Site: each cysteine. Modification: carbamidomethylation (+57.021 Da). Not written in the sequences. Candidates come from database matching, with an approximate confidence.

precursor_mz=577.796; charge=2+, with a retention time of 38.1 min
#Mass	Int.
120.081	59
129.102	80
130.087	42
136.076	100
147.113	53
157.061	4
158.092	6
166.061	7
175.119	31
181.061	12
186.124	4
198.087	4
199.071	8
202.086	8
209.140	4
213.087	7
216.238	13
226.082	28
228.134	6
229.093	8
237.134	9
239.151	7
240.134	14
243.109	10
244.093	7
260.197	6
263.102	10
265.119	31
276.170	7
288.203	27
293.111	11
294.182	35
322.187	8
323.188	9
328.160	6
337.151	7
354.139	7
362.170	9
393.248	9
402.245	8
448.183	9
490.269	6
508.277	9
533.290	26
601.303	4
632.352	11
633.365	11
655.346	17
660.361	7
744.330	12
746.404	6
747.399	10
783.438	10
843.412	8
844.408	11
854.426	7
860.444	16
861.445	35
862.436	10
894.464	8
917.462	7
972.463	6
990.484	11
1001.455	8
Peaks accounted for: y1 +K at 147.113, y2 +F at 294.182, y3 +V at 393.248, y4 +D at 508.277, y5 +F at 655.346, y6 +K at 783.438, b2 +EN at 244.093, y1-H2O at 129.102, y1-NH3 at 130.087, y2-H2O at 276.170, y4-H2O at 490.269, y7-NH3 at 894.464, b2-H2O at 226.082, b3-H2O at 354.139, b6-H2O at 744.330, int(FDV) at 362.170, Imm-F at 120.081
Peptide: ENQKFDVFK
Confidence in the match: 99%
Molecular formula: C53H79N13O16
Calculated mass: 1153.5768 Da
Cleavages seen: 7 of 8
Observed mass: 1153.577 Da
Order not shown by the fragments: E1-N2
Apparently also in the isolation window: YENNVMNIR/2 at m/z 576.78, with y1 at 175.119, y2 at 288.203, b2 at 293.111, y3 at 402.245, y4 at 533.290, y5 at 632.352, y7 at 860.444

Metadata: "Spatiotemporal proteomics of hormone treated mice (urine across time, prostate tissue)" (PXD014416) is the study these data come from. Sample species: Mus musculus. Proteolysis: trypsin. Fragment spectra were generated by HCD and measured on Q Exactive.